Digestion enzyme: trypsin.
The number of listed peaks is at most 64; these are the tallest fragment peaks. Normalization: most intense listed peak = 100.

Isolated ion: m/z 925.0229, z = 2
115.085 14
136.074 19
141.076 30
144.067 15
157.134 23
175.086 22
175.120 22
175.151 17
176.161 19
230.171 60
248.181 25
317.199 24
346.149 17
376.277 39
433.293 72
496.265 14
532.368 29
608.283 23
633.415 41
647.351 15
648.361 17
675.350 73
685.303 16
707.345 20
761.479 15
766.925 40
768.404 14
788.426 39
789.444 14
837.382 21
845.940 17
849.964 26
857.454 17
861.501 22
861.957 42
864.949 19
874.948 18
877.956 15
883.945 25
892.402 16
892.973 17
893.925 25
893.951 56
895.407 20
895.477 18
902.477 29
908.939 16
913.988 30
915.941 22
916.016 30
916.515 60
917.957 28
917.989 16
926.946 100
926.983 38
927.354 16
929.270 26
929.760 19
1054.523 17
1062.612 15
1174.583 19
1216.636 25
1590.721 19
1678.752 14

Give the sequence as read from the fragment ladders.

Precursor neutral mass is 1848.031 Da (m/z 925.0229, charge state 2+).

Starting from water plus a proton (19.018), the y series reads from the C-terminus:
y1 376.277: +357.259 = K(+229.16)
y2 433.293: +57.016 = G
y3 532.368: +99.075 = V
y4 633.415: +101.047 = T
y5 761.479: +128.064 = Q
Delta mass, final y ion to intact peptide (MH+): 1087.56 = a stretch of undetermined residues

Series: b; read from: N-terminus; start: a proton (1.007):
b1 317.199: +316.192 = S with the terminal +229.16
b? 675.350: +358.151 = a stretch of undetermined residues
b? 788.426: +113.076 = L/I
b? 902.477: +114.051 = N
b? 1216.636: +314.159 = a stretch of undetermined residues

b 902.477 plus y 761.479 differs from the neutral mass plus two protons by 186.09 = tentatively W, or S + V, order unknown

So far the sequence reads [TMT6plex]-S<gap 358.151>LN<gap 186.09>QTVGK[TMT6plex], with masses in place of the unread parts. L is written for L/I.

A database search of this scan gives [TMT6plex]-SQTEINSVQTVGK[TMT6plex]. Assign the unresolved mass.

358.151 = QTE (calculated 358.149)
186.09 = SV (calculated 186.100)
Calculated mass 1848.036 Da; observed 1848.031 Da.

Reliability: secure
Fragment assignments:
ion	m/z
b4	675.350
y2	433.293
p-NH3++	916.515
tag ion	230.171
y4	633.415
y12++	766.925
b5	788.426
y1	376.277
p-H2O++	916.016
y3	532.368
b6	902.477
b9	1216.636
b1	317.199
a4	647.351
y5	761.479